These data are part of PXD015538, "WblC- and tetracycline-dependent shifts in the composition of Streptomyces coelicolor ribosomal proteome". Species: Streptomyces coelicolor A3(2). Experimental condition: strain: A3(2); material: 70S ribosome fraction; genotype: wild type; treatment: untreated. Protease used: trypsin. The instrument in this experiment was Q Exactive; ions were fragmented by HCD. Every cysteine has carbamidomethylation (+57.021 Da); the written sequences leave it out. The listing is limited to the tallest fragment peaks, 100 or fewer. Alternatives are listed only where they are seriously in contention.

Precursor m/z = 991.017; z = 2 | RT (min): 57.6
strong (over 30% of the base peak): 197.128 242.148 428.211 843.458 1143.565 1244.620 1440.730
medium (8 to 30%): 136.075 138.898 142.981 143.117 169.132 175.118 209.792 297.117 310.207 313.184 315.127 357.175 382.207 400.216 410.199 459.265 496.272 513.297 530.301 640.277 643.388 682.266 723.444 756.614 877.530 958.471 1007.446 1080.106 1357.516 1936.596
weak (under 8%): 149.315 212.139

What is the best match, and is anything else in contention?
AGIADIPVTGQDAELAGVQR
ID confidence: secure

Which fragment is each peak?
ion	m/z
internal-PV-CO	169.132
y1	175.118
internal-PV	197.128
b3	242.148
b4	313.184
internal-QDA	315.127
internal-GIAD	357.175
a5	400.216
b5-H2O	410.199
b5	428.211
y4	459.265
y5	530.301
y6	643.388
y8	843.458
y11	1143.565
y12	1244.620
y14	1440.730